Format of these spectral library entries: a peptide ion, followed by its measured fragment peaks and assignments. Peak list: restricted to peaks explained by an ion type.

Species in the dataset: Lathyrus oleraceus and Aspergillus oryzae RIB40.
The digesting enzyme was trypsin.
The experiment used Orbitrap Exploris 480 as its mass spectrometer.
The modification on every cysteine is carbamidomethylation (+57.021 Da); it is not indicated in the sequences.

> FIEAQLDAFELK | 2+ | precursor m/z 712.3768
233.165, 100 [a2]
1163.594, 59 [y10]
120.081, 57 [imm. F]
261.159, 35 [b2]
1034.551, 31 [y9]
835.455, 23 [y7]
722.375, 21 [y6]
963.516, 15 [y8]
390.202, 13 [b3]
607.348, 13 [y5]
1145.579, 10 [y10-18]
536.307, 9 [y4]
946.492, 9 [y8-17]
260.197, 8 [y2]
311.134, 8 [int. EAQ-18]
147.113, 8 [y1]
461.240, 7 [b4]
329.147, 5 [int. EAQ]
389.243, 5 [y3]
129.103, 4 [y1-18]
243.135, 4 [int. IE]
183.077, 4 [int. EA-18]
463.182, 4 [int. DAFE]
200.103, 3 [int. AQ]
348.156, 3 [int. AFE]
215.139, 3 [int. IE-28]
371.229, 3 [y3-18]
945.501, 3 [y8-18]
130.087, 3 [y1-17]
473.256, 3 [y8-18^2]
173.092, 3 [int. EA-28]
277.119, 2 [int. FE]
1276.693, 2 [y11]
314.171, 2 [int. IEA]
589.304, 2 [b5]
201.085, 2 [int. EA]
334.140, 2 [int. DAF]
Certainty: confident

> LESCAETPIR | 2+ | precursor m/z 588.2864
933.447, 100 [y8]
215.139, 67 [a2]
243.134, 52 [b2]
686.386, 45 [y6]
846.417, 30 [y7]
615.343, 30 [y5]
486.303, 23 [y4]
385.256, 20 [y3]
1062.489, 19 [y9]
248.070, 14 [int. SC]
175.120, 11 [y1]
312.157, 7 [b3-18]
368.227, 6 [y3-17]
Certainty: confident

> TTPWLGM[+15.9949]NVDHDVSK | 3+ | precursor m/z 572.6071
130.087, 100 [y1-17]
175.108, 90 [a2]
505.243, 73 [y13^3]
757.357, 58 [y13^2]
203.103, 56 [b2]
615.799, 48 [y11^2]
700.329, 45 [y6]
559.250, 36 [y10^2]
129.103, 30 [y1-18]
1117.495, 30 [y10]
585.302, 28 [y5]
708.829, 26 [y12^2]
147.113, 26 [y1]
234.145, 24 [y2]
725.365, 21 [y13-64^2]
583.797, 21 [y11-64^2]
1230.591, 21 [y11]
1053.492, 18 [y10-64]
159.092, 14 [imm. W]
913.438, 12 [y8]
333.215, 12 [y3]
607.282, 11 [y11-17^2]
699.832, 10 [y12-18^2]
397.226, 10 [int. PWL]
Certainty: confident

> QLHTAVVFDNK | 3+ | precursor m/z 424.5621
261.156, 100 [y2]
523.249, 84 [y4]
120.081, 82 [imm. F]
129.103, 68 [y1-18]
534.271, 55 [b5-17]
622.319, 50 [y5]
376.184, 45 [y3]
633.341, 36 [b6-17]
147.113, 29 [y1]
650.362, 29 [b6]
463.232, 27 [b4-17]
551.293, 27 [b5]
533.284, 25 [b5-18]
362.179, 24 [b3-17]
244.128, 19 [y2-17]
632.356, 18 [b6-18]
276.153, 17 [b5^2]
130.087, 15 [y1-17]
379.210, 14 [b3]
263.103, 14 [int. FD]
231.627, 14 [b4-18^2]
267.146, 14 [b5-18^2]
480.260, 9 [b4]
462.246, 9 [b4-18]
361.197, 9 [y6^2]
131.082, 8 [y2^2]
359.154, 8 [y3-17]
262.128, 8 [y4^2]
239.115, 7 [int. HT]
732.402, 6 [b7-17]
Certainty: confident

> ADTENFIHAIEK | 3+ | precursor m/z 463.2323
597.336, 100 [y5]
159.076, 83 [a2]
187.071, 62 [b2]
710.423, 51 [y6]
129.103, 50 [y1-18]
971.535, 48 [y8]
203.104, 48 [int. TE-28]
147.113, 46 [y1]
486.269, 41 [y8^2]
231.097, 40 [int. TE]
120.082, 37 [imm. F]
130.087, 31 [y1-17]
460.283, 29 [y4]
541.788, 26 [y9-18^2]
322.188, 25 [int. IHA]
258.146, 23 [y2-18]
857.497, 22 [y7]
601.816, 21 [y10^2+i]
550.786, 20 [y9^2]
209.104, 19 [int. HA]
451.229, 19 [int. HAIE]
345.143, 16 [int. TEN]
542.281, 16 [y9-17^2]
601.316, 16 [y10^2]
429.248, 15 [y7^2]
389.241, 15 [y3]
299.171, 14 [y5^2]
954.494, 14 [y8-17]
244.093, 12 [int. EN]
Certainty: confident

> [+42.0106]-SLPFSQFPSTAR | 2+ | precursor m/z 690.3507
893.447, 100 [y8]
531.289, 89 [y5]
569.287, 72 [y10^2]
1137.570, 72 [y10]
217.133, 64 [int. PF-28]
678.357, 60 [y6]
1040.515, 49 [y9]
245.128, 36 [int. PF]
806.411, 31 [y7]
332.159, 21 [int. PFS]
560.279, 21 [y10-18^2]
340.188, 17 [b3]
460.219, 15 [int. PFSQ]
225.124, 14 [b2-18]
120.081, 8 [imm. F]
607.290, 8 [int. PFSQF]
314.151, 7 [int. PFS-18]
434.239, 7 [y4]
243.133, 6 [b2]
789.388, 6 [y7-17]
514.259, 5 [y5-17]
175.119, 5 [y1]
Certainty: confident